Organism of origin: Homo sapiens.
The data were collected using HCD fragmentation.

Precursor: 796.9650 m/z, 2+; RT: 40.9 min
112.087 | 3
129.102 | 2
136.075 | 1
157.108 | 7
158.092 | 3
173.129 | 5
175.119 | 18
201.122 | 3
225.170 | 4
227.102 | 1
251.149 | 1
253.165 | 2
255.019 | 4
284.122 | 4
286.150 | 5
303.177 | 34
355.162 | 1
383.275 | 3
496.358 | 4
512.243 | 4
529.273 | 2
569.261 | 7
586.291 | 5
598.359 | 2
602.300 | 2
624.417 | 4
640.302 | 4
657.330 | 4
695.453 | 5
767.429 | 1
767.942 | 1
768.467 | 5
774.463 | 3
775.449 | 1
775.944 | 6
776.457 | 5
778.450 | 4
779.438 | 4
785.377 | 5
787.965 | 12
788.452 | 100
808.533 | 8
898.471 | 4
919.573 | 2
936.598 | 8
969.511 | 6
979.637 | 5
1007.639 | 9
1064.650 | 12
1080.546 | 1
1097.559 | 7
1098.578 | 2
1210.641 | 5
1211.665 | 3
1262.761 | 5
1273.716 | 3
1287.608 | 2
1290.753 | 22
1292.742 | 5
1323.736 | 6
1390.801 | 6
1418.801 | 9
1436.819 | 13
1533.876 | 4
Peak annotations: 112.09 imm. R-NH3; 157.11 y1-H2O; 158.09 y1-NH3; 175.12 y1; 227.10 int(PE); 253.17 b2-NH3; 284.12 int(GPE); 286.15 y3-NH3; 303.18 y3; 355.16 int(AGPE); 383.28 b3; 496.36 b4; 512.24 y5-NH3; 529.27 y5; 569.26 y6-NH3; 586.29 y6; 624.42 b5; 640.30 y7-NH3; 657.33 y7; 695.45 b6; 785.38 y8; 787.97 precursor-H2O^2; 788.45 precursor-NH3^2; 808.53 b7; 898.47 y9; 919.57 b8-NH3; 936.60 b8; 969.51 y10; 979.64 a9; 1007.64 b9; 1064.65 b10; 1080.55 y11-NH3; 1097.56 y11; 1210.64 y12; 1262.76 a12; 1273.72 b12-NH3; 1290.75 b12; 1323.74 y13; 1418.80 b14; 1436.82 y14
Sequence: RLLLQALQAGPEGAR
Conf.: 0.99
Could also be: none found
PTMs: none; Formula: C69H121N23O20; Precursor mass error: -0.2 ppm; Matched intensity: 82%; Backbone bonds with an ion: 12 of 14; Species: Homo sapiens; Measured neutral mass: 1591.915 Da; Order not fixed by the main ion series: P11-E12, G13-A14